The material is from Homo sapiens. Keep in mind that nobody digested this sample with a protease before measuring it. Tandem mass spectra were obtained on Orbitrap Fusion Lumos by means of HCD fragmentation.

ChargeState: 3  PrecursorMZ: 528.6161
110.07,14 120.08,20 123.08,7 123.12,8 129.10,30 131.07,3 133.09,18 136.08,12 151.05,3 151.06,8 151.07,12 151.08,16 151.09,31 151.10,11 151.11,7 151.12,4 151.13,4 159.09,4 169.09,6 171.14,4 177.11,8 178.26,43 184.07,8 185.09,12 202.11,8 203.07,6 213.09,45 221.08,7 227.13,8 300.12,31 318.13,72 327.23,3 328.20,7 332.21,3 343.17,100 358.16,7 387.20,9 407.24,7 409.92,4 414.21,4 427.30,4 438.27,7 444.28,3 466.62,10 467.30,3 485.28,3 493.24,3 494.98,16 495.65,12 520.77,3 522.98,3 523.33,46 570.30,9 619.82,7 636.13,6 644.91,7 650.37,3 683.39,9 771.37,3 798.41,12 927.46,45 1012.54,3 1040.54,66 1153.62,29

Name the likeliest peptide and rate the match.
GVIHYIDELLIPDS (prob. 0.99)

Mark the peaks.
221.08: y2
318.13: y3
407.24: b4
570.30: b5
683.39: b6
798.41: b7
927.46: b8
1040.54: b9
520.77: b9²⁺
1153.62: b10
203.07: y2-H2O
300.12: y3-H2O
129.10: a2
1012.54: a9
358.16: int IDE
414.21: int IHY
110.07: immonium H
136.08: immonium Y

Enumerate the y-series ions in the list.
y2 and y3.

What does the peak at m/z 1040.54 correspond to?
The ion b9 accounts for m/z 1040.54: the first 9 residues (GVIHYIDEL), charge 1+.